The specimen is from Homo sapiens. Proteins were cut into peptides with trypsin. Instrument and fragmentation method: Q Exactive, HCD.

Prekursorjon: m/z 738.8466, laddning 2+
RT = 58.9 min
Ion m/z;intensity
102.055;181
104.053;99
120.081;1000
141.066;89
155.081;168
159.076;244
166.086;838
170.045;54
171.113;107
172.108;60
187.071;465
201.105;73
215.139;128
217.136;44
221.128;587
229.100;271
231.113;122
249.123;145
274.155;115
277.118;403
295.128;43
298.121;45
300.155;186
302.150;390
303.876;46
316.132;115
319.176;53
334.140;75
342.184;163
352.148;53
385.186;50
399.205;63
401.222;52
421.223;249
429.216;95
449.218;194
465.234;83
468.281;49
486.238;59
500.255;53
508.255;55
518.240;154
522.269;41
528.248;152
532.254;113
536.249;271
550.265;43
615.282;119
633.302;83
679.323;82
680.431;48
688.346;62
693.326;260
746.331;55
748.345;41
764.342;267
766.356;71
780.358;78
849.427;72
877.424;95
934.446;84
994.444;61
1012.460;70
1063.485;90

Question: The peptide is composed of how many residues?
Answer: Residues: 13.

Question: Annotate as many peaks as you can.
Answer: y1 +F at 166.086; y2 +E at 295.128; y3 +G at 352.148; y4 +L at 465.234; y6 +PM at 693.326; y7 +S at 780.358; b2 +TF at 249.123; b5 +PGF at 550.265; b9 at 1012.460; y2-H2O at 277.118; y3-H2O at 334.140; b2-H2O at 231.113; b4-H2O at 385.186; b5-H2O at 532.254; b6-H2O at 679.323; b7-H2O at 766.356; b9-H2O at 994.444; a2 at 221.128; a5 at 522.269; int. PG at 155.081; int. GE-CO at 159.076; int. LG at 171.113; int. GE at 187.071; int. PM-CO at 201.105; int. PM at 229.100; int. SPM-H2O at 298.121; int. LGE at 300.155; int. FPG at 302.150; int. SPM at 316.132; int. PML at 342.184; int. PMLG at 399.205; int. SPML at 429.216; int. FPGF at 449.218; int. PMLGE at 528.248; int. PGFFS at 536.249; int. PGFFSP at 633.302; imm. E at 102.055; imm. M at 104.053; imm. F at 120.081

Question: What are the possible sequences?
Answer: TFPGFFSPMLGEF
Conf.: 0.99

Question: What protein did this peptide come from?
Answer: Fibrinogen alpha chain (FGA, P02671), residues 528 to 540.

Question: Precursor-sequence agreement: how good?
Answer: By calculation the m/z is 738.8470, which means an error of -0.6 ppm.

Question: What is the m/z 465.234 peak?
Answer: m/z 465.234 corresponds to y4, i.e. the last 4 residues (LGEF), charge 1+.